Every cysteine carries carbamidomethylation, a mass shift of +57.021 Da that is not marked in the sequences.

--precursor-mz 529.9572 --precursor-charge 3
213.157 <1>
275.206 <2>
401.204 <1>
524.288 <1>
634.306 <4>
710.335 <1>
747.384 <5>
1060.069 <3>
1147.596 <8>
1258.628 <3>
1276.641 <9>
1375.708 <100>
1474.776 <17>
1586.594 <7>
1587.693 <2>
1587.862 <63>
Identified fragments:
y2	275.206
y5	634.306
y6	747.384
y8	1147.596
y9	1276.641
y10	1375.708
y11	1474.776
b2	213.157
y9-H2O	1258.628
precursor-NH3^3	524.288
precursor	1587.862
Top hit: LVVEWK(hib)LEDDKK [fairly high]
Monoisotopic mass: 1586.8556 Da
Error: -3.7 ppm
Backbone bonds with an ion: 7 of 11
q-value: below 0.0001
Measured neutral mass: 1586.850 Da
Stretches of unproven order: W5-K6, E8-D10

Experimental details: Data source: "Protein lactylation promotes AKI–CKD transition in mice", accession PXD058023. Derived from Mus musculus. Experimental condition: material: kidney. Digestion of the proteins employed trypsin. Measurements were performed with timsTOF Pro as the instrument. Fragments with a clear isotope pattern were recalculated as singly charged ions.